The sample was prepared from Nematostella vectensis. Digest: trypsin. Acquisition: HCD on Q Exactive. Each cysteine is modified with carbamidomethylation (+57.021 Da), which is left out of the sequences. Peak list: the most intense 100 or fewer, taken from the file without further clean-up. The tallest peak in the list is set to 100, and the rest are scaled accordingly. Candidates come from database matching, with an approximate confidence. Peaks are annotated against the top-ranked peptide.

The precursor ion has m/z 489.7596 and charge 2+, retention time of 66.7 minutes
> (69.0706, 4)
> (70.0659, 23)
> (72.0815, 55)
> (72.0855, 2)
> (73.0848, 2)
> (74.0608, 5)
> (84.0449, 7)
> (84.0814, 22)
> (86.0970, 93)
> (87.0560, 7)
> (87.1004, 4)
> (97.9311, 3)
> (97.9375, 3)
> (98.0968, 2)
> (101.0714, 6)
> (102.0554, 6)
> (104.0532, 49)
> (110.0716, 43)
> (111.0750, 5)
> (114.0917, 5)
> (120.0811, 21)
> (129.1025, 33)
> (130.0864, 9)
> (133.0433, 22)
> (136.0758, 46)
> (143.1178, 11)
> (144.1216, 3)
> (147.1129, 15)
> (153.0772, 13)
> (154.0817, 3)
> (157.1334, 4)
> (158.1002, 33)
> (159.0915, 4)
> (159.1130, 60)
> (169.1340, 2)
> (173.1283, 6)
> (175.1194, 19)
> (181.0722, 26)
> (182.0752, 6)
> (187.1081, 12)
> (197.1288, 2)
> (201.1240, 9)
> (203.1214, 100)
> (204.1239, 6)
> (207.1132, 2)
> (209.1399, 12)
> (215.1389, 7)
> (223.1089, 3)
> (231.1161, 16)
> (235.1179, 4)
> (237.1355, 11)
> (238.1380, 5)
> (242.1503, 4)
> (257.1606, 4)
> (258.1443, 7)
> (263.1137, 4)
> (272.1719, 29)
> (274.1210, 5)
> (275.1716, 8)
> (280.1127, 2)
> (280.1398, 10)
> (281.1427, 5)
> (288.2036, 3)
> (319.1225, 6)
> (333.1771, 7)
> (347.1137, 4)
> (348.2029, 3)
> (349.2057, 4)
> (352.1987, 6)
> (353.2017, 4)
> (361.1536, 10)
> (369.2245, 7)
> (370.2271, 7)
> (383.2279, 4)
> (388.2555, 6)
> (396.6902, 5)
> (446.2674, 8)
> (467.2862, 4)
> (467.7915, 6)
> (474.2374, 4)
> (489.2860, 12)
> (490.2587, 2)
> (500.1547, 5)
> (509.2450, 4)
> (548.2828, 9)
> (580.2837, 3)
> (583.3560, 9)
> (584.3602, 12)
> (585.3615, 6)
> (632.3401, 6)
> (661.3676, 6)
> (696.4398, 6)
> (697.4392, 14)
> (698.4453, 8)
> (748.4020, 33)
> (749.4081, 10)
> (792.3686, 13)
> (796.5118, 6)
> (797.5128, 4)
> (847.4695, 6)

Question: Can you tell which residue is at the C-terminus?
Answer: The residue is lysine (K).

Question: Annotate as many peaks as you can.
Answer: 147.1129 y1; 275.1716 y2; 388.2555 y3; 548.2828 y4; 661.3676 y5; 748.4020 y6; 847.4695 y7; 231.1161 b2; 129.1025 y1-H2O; 130.0864 y1-NH3; 257.1606 y2-H2O; 258.1443 y2-NH3; 203.1214 a2; 361.1536 int(SLC); 474.2374 int(SLCL); 72.0815 imm V; 84.0449 imm Q-NH3; 84.0814 imm K-NH3; 86.0970 imm L/I; 101.0714 imm Q; 104.0532 imm M; 133.0433 imm C(cam); 73.0848 imm V M+1; 87.1004 imm L/I M+1; 204.1239 a2 M+1; 749.4081 y6 M+1

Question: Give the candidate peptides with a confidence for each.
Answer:
- MVSLCLQK: 99%

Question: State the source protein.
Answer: non-specific serine/threonine protein kinase (NEMVEDRAFT_v1g130600, A7ST31), residues 270 to 277.

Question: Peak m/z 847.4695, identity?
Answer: That peak, m/z 847.4695, is y7: the last 7 residues (VSLCLQK), charge 1+.

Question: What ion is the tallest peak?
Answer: The ion observed at m/z 203.1214 is a2. It represents the first 2 residues (MV), charge 1+, minus CO.